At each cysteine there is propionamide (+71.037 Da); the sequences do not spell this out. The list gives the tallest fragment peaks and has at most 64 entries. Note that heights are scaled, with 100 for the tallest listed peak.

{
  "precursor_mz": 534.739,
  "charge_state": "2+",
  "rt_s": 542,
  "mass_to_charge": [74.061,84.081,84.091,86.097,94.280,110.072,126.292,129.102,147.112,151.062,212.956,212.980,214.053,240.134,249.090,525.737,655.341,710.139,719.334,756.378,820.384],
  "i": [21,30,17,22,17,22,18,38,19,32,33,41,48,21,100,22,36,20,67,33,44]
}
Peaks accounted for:
mz,ion
147.112,y1
719.334,y6
820.384,y7
249.090,b2
129.102,y1-18
655.341,y6-64
74.061,a1
525.737,precursor-18(2+)
84.081,K-17 immonium
Putative peptide: TM[Oxidation]TPEQM[Oxidation]AK 90%
Mods: oxidation on M2 and oxidation on M7; Elemental formula: C42H73N11O17S2; Bonds covered: 3 of 8; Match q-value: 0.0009; Organism: Bos taurus; Order not shown by the fragments: T1-M2, P4-A8

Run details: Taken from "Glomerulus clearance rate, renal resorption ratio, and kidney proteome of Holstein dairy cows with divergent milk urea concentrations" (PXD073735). Organism(s): Bos taurus. Enzymatic digestion was performed using trypsin. Instrument = Q Exactive HF.